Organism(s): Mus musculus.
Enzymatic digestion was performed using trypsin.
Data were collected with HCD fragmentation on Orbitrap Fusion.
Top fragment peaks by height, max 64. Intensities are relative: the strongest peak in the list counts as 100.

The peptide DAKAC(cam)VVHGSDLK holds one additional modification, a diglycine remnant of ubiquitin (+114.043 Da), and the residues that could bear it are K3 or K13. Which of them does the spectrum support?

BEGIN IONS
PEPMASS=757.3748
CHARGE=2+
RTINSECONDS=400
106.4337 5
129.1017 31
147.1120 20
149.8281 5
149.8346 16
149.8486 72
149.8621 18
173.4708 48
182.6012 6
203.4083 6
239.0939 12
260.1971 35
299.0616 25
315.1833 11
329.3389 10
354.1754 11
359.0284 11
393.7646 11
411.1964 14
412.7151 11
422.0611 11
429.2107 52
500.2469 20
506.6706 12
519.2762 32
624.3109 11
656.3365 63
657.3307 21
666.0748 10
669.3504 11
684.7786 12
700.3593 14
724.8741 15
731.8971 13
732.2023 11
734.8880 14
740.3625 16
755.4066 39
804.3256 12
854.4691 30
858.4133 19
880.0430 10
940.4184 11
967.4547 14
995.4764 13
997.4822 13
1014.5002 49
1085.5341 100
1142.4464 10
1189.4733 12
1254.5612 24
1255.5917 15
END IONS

b(3) at 429.2107, y(6) at 656.3365 and y(10) at 1085.5341 can be matched with the modification on K3, but not with it on K13. K3 is the modified position, so the peptide reads DAK(gg)AC(cam)VVHGSDLK.

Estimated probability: 99%
Ion assignments:
  147.1120 y(1)
  260.1971 y(2)
  519.2762 y(5)
  656.3365 y(6)
  755.4066 y(7)
  854.4691 y(8)
  1014.5002 y(9)
  1085.5341 y(10)
  429.2107 b(3)
  500.2469 b(4)
  858.4133 b(7)
  995.4764 b(8)
  1254.5612 b(11)
  129.1017 y(1)-H2O
  997.4822 y(9)-NH3
  411.1964 b(3)-H2O